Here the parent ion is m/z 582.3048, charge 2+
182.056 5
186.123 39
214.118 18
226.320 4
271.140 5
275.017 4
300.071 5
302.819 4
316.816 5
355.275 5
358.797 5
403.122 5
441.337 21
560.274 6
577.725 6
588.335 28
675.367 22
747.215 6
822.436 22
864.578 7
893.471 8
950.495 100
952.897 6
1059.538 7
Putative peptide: NVGAFSPSSIGK
Conf.: probable
Error: -2.7 ppm
Intensity explained: 71%
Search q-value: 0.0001
Marked peaks: y6 = 588.335 | y7 = 675.367 | y8 = 822.436 | y9 = 893.471 | y10 = 950.495 | b2 = 214.118 | b3 = 271.140 | a2 = 186.123

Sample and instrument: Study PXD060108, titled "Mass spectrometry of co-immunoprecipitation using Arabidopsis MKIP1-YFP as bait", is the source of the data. Biological source: Arabidopsis thaliana. Sample conditions: strain: Col-0; extract: anti-YFP co-immunoprecipitate. Proteins were proteolysed with trypsin. Run on Q Exactive. Peaks come from MaxQuant's processed lists, in which most multiply charged fragments are given as 1+.